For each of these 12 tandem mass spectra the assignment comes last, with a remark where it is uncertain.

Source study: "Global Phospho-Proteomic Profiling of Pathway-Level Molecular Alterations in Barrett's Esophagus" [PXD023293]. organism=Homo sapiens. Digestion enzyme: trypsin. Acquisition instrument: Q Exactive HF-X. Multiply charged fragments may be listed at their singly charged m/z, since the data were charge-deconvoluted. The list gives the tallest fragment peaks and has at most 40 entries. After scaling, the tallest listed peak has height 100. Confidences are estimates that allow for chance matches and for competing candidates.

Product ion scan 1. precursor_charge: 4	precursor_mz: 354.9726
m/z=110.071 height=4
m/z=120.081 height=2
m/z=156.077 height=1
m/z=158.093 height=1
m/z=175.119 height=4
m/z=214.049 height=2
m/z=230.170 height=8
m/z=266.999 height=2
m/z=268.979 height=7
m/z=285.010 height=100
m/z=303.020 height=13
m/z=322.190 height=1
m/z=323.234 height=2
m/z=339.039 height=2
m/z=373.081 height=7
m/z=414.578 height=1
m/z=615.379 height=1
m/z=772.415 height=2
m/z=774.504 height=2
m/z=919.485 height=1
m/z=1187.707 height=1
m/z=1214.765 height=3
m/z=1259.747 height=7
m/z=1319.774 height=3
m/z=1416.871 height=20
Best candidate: (tmt)-RQEEK(tmt)IR (toss-up) / (tmt)-RQEELK(tmt)R (long shot)
More than one sequence is compatible with the scan.
Peak identities (first sequence):
  158.09 y1-NH3
  175.12 y1
  230.17 tag ion
  322.19 b3++
  323.23 y3++
  615.38 a3
  772.42 b4
  774.50 y4
  1416.87 parent

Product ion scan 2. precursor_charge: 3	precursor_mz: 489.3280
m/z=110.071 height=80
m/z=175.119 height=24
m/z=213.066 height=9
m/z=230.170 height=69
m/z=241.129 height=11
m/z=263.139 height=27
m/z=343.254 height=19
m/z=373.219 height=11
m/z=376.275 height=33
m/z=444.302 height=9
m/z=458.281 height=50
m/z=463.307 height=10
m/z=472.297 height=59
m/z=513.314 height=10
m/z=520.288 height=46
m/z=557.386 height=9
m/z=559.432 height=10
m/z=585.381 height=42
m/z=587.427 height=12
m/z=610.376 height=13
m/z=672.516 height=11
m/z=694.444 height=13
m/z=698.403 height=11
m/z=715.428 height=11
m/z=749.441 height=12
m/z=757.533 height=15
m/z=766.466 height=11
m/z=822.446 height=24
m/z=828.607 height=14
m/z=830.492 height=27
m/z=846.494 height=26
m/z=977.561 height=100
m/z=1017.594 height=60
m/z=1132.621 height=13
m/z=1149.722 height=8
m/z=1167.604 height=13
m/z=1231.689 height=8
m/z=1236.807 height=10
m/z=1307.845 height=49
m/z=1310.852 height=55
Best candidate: (tmt)-K(tmt)IGVFSK(tmt) (very likely)
Peak identities:
  230.17 tag ion
  376.28 y1
  463.31 y2
  559.43 a1
  587.43 b1
  610.38 y3
  672.52 a2
  749.44 y5-NH3
  757.53 b3
  766.47 y5

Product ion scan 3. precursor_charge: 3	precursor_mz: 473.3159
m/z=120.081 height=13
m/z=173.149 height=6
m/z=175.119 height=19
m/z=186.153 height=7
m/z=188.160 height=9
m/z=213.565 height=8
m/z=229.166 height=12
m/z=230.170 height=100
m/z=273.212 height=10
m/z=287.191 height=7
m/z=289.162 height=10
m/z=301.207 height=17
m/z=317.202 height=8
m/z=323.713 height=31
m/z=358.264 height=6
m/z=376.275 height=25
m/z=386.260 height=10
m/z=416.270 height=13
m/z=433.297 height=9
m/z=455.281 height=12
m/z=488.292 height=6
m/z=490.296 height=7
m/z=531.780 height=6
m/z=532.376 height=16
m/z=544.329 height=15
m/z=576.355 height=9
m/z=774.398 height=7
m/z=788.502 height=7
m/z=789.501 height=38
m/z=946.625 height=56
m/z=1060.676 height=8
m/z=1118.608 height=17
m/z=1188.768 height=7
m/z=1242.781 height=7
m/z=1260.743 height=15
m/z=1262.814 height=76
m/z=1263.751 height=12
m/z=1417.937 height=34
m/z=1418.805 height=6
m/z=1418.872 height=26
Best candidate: (tmt)-GVVK(tmt)AEK(tmt) (very likely)
Peak identities:
  230.17 tag ion
  287.19 b1
  358.26 a2
  376.28 y1
  386.26 b2
  488.29 y2-NH3
  576.36 y3
  1417.94 parent

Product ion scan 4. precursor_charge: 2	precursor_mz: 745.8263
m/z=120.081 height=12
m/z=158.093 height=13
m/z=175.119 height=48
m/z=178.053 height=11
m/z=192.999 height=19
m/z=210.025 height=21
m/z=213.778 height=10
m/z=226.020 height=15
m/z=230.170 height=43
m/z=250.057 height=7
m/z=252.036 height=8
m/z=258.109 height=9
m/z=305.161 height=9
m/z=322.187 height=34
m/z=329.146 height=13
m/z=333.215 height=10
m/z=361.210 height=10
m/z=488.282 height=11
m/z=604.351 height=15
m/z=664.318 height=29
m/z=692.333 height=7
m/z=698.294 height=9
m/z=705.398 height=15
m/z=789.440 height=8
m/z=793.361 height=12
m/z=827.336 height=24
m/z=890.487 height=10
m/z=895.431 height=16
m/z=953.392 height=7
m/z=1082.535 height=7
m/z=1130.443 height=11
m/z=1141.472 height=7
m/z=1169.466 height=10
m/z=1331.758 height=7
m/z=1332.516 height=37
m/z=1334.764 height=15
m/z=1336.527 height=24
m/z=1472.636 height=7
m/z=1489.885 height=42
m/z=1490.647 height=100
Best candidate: (tmt)-MSTDEC(cam)SEFR (near certain)
Peak identities:
  120.08 Imm-F
  158.09 y1-NH3
  175.12 y1
  230.17 tag ion
  305.16 y2-NH3
  322.19 y2
  333.22 a1
  361.21 b1
  664.32 b4
  698.29 y5
  793.36 b5
  827.34 y6
  953.39 b6
  1130.44 y9
  1141.47 a8
  1169.47 b8
  1490.65 parent

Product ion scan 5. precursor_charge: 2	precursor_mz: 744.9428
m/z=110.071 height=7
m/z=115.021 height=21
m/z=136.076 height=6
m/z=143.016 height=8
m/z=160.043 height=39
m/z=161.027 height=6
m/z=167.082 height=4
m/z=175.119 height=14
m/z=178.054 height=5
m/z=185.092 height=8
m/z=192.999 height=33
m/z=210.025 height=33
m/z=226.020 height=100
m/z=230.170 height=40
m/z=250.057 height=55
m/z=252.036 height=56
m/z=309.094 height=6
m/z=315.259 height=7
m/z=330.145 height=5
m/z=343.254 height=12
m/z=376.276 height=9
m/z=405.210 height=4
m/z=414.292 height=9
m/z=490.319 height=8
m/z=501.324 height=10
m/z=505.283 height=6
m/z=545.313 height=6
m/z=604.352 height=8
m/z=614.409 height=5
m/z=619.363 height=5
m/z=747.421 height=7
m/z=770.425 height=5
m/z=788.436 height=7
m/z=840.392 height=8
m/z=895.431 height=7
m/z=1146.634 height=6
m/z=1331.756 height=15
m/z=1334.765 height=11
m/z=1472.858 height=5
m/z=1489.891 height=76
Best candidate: (tmt)-LASLQQENK(tmt) (very likely)
Peak identities:
  230.17 tag ion
  315.26 a1
  343.25 b1
  376.28 y1
  414.29 b2
  490.32 y2
  501.32 b3
  614.41 b4
  619.36 y3
  747.42 y4
  1146.63 y8

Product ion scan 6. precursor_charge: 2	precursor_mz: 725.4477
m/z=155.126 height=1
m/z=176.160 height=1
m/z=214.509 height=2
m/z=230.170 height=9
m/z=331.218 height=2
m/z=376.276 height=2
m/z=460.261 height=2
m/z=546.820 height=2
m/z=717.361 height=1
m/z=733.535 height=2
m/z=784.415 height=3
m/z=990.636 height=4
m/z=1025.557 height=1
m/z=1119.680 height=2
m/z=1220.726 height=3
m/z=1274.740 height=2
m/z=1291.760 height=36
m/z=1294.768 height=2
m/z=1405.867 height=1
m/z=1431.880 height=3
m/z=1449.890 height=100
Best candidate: (tmt)-TEGAEK(tmt)K(tmt) (very likely)
Peak identities:
  230.17 tag ion
  331.22 b1
  376.28 y1
  460.26 b2
  717.36 b5
  733.54 y2
  990.64 y5
  1119.68 y6
  1449.89 parent

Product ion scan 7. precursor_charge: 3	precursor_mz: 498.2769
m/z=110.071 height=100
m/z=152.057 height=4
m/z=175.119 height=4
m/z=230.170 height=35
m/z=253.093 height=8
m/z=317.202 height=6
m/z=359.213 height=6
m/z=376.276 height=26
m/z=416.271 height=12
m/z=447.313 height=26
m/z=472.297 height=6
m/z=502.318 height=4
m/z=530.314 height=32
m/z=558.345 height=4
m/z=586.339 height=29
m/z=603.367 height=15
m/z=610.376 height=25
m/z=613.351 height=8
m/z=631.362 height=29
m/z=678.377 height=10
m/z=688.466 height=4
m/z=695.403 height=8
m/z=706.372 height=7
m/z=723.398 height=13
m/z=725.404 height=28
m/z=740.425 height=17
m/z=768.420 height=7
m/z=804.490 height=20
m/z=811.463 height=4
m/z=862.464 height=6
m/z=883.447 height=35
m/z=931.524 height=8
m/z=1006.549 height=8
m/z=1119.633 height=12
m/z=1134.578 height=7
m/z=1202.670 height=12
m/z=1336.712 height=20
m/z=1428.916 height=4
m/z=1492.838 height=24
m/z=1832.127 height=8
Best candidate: (tmt)-SVNTHDYAK(tmt) (near certain)
Peak identities:
  110.07 Imm-H
  230.17 tag ion
  253.09 internal-HD
  317.20 b1
  376.28 y1
  416.27 b2
  447.31 y2
  502.32 a3
  530.31 b3
  603.37 a4
  610.38 y3
  613.35 b4-H2O
  631.36 b4
  725.40 y4
  740.43 a5
  768.42 b5
  862.46 y5
  883.45 b6

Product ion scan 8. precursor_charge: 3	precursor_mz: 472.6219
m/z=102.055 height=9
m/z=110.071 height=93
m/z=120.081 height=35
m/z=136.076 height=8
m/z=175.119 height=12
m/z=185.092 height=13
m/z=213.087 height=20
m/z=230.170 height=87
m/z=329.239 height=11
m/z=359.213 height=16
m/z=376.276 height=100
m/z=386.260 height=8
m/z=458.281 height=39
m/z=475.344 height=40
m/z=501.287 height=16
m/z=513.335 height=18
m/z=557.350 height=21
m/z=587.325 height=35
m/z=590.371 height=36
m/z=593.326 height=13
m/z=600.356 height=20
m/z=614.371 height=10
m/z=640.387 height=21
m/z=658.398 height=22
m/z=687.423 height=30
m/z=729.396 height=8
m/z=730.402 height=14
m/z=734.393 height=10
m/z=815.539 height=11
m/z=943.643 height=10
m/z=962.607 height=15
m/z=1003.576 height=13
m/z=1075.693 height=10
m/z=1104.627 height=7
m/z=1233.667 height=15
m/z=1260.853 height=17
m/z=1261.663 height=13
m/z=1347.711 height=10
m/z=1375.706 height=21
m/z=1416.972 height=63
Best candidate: (tmt)-VEVTAPDVK(tmt) (near certain)
Peak identities:
  102.06 Imm-E
  230.17 tag ion
  329.24 b1
  376.28 y1
  458.28 b2
  475.34 y2
  557.35 b3
  590.37 y3
  640.39 b4-H2O
  658.40 b4
  687.42 y4

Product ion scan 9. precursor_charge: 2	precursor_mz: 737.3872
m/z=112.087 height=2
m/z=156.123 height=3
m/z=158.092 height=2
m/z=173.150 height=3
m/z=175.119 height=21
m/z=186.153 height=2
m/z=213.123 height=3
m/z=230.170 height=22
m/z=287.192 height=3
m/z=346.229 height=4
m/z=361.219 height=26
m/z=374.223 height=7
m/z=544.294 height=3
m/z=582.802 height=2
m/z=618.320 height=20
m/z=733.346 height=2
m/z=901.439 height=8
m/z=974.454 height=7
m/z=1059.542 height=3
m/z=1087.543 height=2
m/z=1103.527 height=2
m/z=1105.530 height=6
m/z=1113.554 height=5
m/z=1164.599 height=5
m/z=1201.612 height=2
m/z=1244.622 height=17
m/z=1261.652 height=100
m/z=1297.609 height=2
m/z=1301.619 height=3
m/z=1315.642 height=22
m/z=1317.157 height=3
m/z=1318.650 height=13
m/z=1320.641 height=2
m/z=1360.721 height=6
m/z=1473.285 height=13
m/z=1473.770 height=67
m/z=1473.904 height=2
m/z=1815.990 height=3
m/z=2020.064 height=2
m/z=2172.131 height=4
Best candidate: (ac)-AVPGC(cam)NK(tmt)DSVR (near certain)
Peak identities:
  112.09 Imm-R-NH3
  158.09 y1-NH3
  175.12 y1
  213.12 b2
  230.17 tag ion
  361.22 y3
  582.80 y8++
  901.44 internal-PGC(cam)NK(tmt)D
  1113.55 b8
  1164.60 y8
  1244.62 y9-NH3
  1261.65 y9
  1360.72 y10
  1473.77 parent

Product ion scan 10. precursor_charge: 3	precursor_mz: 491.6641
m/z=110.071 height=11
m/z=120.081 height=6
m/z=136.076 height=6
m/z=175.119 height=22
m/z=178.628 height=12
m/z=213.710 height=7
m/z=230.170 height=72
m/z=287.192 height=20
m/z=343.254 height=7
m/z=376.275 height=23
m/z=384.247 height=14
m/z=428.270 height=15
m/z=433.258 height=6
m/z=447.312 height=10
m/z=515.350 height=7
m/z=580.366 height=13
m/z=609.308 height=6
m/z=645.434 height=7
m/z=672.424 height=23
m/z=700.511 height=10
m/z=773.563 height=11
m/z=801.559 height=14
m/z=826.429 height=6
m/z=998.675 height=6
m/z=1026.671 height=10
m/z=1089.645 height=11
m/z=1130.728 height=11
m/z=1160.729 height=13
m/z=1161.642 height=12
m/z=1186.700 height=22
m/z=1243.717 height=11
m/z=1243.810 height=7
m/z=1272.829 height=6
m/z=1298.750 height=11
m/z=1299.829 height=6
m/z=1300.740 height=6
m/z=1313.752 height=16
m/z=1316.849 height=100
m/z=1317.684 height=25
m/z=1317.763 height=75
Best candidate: (tmt)-LK(tmt)TPQAK(tmt) (near certain)
Peak identities:
  230.17 tag ion
  343.25 b1
  376.28 y1
  447.31 y2
  672.42 y4
  700.51 b2
  773.56 a3
  801.56 b3
  998.68 a5
  1026.67 b5
  1130.73 y6

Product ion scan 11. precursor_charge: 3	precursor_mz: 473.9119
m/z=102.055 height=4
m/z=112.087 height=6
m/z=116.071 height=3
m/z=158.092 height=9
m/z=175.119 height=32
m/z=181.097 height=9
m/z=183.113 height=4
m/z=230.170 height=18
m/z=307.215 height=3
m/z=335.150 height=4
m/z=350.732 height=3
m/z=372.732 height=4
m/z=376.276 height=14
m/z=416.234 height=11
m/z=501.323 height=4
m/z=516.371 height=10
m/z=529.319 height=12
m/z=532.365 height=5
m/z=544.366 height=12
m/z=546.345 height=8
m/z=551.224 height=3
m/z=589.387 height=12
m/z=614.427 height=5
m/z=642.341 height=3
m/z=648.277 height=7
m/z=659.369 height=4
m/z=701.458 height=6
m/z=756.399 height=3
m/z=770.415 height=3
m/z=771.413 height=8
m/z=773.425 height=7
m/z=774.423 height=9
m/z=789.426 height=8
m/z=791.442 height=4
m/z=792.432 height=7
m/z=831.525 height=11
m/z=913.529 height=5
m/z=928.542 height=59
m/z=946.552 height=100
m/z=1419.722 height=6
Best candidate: (tmt)-RSEGLPSEC(cam)R (very likely)
Peak identities:
  102.06 Imm-E
  112.09 Imm-R-NH3
  158.09 y1-NH3
  175.12 y1
  230.17 tag ion
  335.15 y2
  551.22 y4
  642.34 b4-NH3
  648.28 y5
  659.37 b4
  1419.72 parent

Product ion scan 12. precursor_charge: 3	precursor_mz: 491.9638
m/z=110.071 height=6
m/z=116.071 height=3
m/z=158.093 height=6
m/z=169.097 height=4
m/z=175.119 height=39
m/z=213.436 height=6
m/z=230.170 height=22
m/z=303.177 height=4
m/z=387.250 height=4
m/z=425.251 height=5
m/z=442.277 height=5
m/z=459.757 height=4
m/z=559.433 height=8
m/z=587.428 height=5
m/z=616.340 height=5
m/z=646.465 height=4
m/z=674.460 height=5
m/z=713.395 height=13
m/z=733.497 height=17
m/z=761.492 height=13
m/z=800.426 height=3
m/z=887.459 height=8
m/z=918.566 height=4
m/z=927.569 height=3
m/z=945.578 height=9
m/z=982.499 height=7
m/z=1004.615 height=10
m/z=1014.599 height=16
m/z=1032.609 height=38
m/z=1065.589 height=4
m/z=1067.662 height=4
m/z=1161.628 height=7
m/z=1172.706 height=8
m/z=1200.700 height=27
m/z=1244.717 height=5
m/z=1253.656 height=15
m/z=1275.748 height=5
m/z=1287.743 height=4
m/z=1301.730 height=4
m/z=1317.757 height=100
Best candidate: (tmt)-K(tmt)SSPSSPAVR (near certain)
Peak identities:
  158.09 y1-NH3
  169.10 internal-PA
  175.12 y1
  230.17 tag ion
  425.25 y4-NH3
  442.28 y4
  559.43 a1
  587.43 b1
  616.34 y6
  646.47 a2
  674.46 b2
  713.40 y7
  733.50 a3
  761.49 b3
  800.43 y8
  887.46 y9
  927.57 b5-H2O
  945.58 b5
  1004.62 a6
  1014.60 b6-H2O
  1032.61 b6
  1172.71 a8
  1200.70 b8